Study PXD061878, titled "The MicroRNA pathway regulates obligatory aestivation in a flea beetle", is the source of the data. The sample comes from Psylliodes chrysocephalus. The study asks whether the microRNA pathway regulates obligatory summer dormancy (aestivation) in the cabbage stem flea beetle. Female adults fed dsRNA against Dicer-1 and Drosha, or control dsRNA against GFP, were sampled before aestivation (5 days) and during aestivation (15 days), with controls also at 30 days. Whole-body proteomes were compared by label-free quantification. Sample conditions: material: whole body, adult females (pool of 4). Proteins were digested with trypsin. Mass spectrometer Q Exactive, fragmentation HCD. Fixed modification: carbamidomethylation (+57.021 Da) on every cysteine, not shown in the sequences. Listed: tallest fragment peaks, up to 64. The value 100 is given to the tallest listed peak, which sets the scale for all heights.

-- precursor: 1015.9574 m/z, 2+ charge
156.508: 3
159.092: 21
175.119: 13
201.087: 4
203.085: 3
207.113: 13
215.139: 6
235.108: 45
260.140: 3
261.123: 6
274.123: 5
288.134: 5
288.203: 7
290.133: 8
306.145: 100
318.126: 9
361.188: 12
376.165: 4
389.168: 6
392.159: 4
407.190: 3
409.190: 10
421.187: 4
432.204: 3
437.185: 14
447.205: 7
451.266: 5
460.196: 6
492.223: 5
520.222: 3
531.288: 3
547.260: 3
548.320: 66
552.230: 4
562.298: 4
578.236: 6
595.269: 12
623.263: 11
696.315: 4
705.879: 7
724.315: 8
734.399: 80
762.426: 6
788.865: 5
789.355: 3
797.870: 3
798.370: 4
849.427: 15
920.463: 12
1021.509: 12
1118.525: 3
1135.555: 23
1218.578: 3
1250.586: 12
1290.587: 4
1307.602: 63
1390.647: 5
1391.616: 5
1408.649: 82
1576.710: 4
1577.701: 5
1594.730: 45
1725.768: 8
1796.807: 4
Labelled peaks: {"imm W": 159.092, "y(1)": 175.119, "int AM": 203.085, "a(2)": 207.113, "b(2)": 235.108, "int PY": 261.123, "int AAM": 274.123, "b(3)-H2O": 288.134, "y(2)": 288.203, "int MW-CO": 290.133, "b(3)": 306.145, "int MW": 318.126, "a(4)": 409.190, "b(4)": 437.185, "int WPY": 447.205, "y(3)": 451.266, "y(4)-NH3": 531.288, "y(4)": 548.320, "a(5)": 595.269, "b(5)": 623.263, "y(12)-NH3 2+": 696.315, "b(6)": 724.315, "y(5)": 734.399, "y(13)-H2O 2+": 788.865, "y(13)-NH3 2+": 789.355, "y(13) 2+": 797.870, "y(13) 2+ M+1": 798.370, "y(6)": 849.427, "y(7)": 920.463, "y(8)": 1021.509, "y(9)-NH3": 1118.525, "y(9)": 1135.555, "y(10)": 1250.586, "y(11)-NH3": 1290.587, "y(11)": 1307.602, "y(12)-H2O": 1390.647, "y(12)-NH3": 1391.616, "y(12)": 1408.649, "y(13)-H2O": 1576.710, "y(13)-NH3": 1577.701, "y(13)": 1594.730, "y(14)": 1725.768, "y(15)": 1796.807}
Plausible peptides:
#1 YAAMWTGDNTADWPYLR (high, 99%)
Modified residues: none | Formula: C93H127N23O27S | Calculated mass: 2029.8992 Da | Bonds covered: 15 of 16 | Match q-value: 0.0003 | Source protein: Glucosidase II subunit alpha (PSYICH_LOCUS11593, A0A9P0GJ09) | Residues: 475-491 | Protein's organism: Psylliodes chrysocephalus